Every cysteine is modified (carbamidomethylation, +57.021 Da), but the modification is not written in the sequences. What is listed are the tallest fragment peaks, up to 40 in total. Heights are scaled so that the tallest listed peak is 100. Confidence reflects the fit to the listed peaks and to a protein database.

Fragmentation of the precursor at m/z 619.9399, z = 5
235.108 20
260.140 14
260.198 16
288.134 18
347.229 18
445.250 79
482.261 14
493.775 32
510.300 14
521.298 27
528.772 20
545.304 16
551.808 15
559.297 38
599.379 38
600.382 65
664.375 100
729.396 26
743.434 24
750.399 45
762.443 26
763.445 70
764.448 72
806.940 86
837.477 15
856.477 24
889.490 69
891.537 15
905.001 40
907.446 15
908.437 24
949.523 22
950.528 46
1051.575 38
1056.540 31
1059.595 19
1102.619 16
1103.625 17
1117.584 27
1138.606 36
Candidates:
#1 VAPVIALSHGGGPMPVLGDPQHKDIVYSLK, 90%
Theoretical neutral mass: 3094.6638 Da
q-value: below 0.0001
Precursor neutral mass: 3094.663 Da
Order taken from the database: V1-G12, P13-M14, G18-D19, P20-Q21, H22-K23, D24-V26, L29-K30
Ions assigned: {"y2": 260.198, "y3": 347.229, "y4": 510.300, "y7": 837.477, "y9": 1102.619, "y11++": 664.375, "y13++": 750.399, "y14++": 806.940, "y15++": 856.477, "y16++": 905.001, "b12": 1059.595, "b12-H2O++": 521.298, "internal PVLGD": 482.261, "y9 iso1": 1103.625}

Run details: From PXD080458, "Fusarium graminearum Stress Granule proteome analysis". The sample comes from Fusarium graminearum. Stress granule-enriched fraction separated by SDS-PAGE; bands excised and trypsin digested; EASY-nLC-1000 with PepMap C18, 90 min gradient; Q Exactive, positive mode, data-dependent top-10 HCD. Sample conditions: extract: stress granule-enriched fraction. Proteolysis was carried out with trypsin. The mass spectrometer was Q Exactive.